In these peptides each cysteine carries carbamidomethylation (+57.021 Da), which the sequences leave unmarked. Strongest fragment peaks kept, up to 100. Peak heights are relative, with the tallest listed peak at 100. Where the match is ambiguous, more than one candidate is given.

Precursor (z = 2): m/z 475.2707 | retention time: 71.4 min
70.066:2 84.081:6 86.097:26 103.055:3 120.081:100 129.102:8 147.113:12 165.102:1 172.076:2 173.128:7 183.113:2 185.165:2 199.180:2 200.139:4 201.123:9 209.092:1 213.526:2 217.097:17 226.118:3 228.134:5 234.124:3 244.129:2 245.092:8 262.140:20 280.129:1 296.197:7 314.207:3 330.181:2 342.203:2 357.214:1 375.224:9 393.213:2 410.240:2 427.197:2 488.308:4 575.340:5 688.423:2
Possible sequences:
1. FNLSLLDK | 99%
Theoretical neutral mass: 948.5280 Da; Error: -1.2 ppm; Matched intensity: 85%; Bond coverage: 6 of 7; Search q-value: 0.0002; Observed mass: 948.527 Da
Assignments: [(147.113, "y1"), (262.140, "y2"), (375.224, "y3"), (488.308, "y4"), (575.340, "y5"), (688.423, "y6"), (129.102, "y1-H2O"), (244.129, "y2-H2O"), (357.214, "y3-H2O"), (245.092, "b2-NH3"), (234.124, "a2"), (173.128, "int. LS-CO"), (183.113, "int. LS-H2O"), (200.139, "int. NL-CO"), (201.123, "int. LS"), (228.134, "int. NL"), (296.197, "int. LSL-H2O"), (314.207, "int. LSL"), (342.203, "int. LLD"), (84.081, "imm K-NH3"), (86.097, "imm L/I"), (120.081, "imm F")]

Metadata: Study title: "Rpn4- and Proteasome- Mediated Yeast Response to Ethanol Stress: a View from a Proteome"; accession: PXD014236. The origin of the sample is Saccharomyces cerevisiae. Sample details: medium: YPD. Protein cleavage by trypsin. The mass spectrometer was Q Exactive HF.